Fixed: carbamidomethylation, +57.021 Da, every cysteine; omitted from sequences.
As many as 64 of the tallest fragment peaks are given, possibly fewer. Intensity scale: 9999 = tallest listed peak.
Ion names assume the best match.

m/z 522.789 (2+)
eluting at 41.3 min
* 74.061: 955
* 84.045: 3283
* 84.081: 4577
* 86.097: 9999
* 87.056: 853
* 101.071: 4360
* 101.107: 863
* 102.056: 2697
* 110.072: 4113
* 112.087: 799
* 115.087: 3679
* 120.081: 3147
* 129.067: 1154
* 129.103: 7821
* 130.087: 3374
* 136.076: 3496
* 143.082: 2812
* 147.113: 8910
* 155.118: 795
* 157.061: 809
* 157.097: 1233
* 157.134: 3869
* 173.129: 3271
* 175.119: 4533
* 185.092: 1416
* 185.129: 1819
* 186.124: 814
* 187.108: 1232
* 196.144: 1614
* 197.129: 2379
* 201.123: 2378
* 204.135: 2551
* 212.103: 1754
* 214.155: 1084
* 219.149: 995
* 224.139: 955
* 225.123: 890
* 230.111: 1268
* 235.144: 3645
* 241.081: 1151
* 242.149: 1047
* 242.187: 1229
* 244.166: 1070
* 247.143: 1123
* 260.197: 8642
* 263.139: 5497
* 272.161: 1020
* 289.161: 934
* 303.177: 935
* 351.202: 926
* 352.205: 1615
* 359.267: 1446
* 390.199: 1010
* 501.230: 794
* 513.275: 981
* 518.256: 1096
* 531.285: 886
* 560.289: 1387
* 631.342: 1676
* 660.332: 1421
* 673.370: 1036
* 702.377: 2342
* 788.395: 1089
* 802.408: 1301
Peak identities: imm. L/I 86.097 | y1 147.113 | y1-H2O 129.103 | imm. K-NH3 84.081 | imm. Q 101.071 | a2 115.087 | y1-NH3 130.087 | imm. E-H2O 84.045 | b2 143.082 | imm. E 102.056 | y6 702.377 | b3-H2O 212.103 | y5 631.342 | b3 230.111 | y4 518.256 | int. ASL 272.161 | y3 390.199 | imm. K 101.107 | imm. N 87.056 | y4-NH3 501.230
Putative peptide: AASLAIQNEK, probability 99%
Modifications: none; Molecular formula: C44H77N13O16; Theoretical neutral mass: 1043.5611 Da; Share of listed intensity explained: 43%; Protein: E3 ubiquitin-protein ligase bre-1 (rfp-1, P34537); Location: 192-201; Organism: Caenorhabditis elegans; Residues the ladder does not order: N8-E9

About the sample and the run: The study covers Caenorhabditis elegans and Homo sapiens. Enzyme used for proteolysis: trypsin. Instrument and fragmentation method: Q Exactive HF, HCD.